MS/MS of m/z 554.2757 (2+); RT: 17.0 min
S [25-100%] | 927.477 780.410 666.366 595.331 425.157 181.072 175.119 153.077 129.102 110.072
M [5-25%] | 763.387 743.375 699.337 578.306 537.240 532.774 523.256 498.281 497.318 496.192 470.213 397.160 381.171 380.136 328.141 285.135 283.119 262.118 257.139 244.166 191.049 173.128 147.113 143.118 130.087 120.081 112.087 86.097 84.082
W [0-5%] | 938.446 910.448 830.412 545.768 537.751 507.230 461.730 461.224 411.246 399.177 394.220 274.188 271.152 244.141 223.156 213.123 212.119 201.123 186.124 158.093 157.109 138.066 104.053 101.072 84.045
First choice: [Carbamyl]-HFNAPSHVR (0.99)
Modified residues: carbamylation on the N-terminus
Chemical formula: C48H70N18O13
Error: -0.1 ppm
Intensity explained: 59%
Bond coverage: 8 of 8
Source protein: Ribosomal protein uL24-like (RPL26L1, Q9UNX3)
Location: 18-26
Order not fixed by the main ion series: none
Fragment matches: [(110.072, "immonium H"), (112.087, "immonium R-NH3"), (120.081, "immonium F"), (153.077, "a1+"), (157.109, "y1-H2O+"), (158.093, "y1-NH3+"), (175.119, "y1+"), (181.072, "b1+"), (262.118, "internal FN"), (274.188, "y2+"), (328.141, "b2+"), (394.220, "y3-NH3+"), (411.246, "y3+"), (425.157, "b3-NH3+"), (496.192, "b4-NH3+"), (498.281, "y4+"), (545.768, "parent-NH3++"), (578.306, "y5-NH3+"), (595.331, "y5+"), (666.366, "y6+"), (763.387, "y7-NH3+"), (780.410, "y7+"), (910.448, "y8-NH3+"), (927.477, "y8+")]

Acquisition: The biological source of the sample is Homo sapiens. Sample conditions: material: lung tissue; clinical group: lung squamous cell carcinoma tumor; method: label-free LC-MS/MS, Q Exactive, basic reversed-phase fractionation; fraction: bRPLC fraction 08. Protease for the digest: trypsin. Fragmentation: HCD.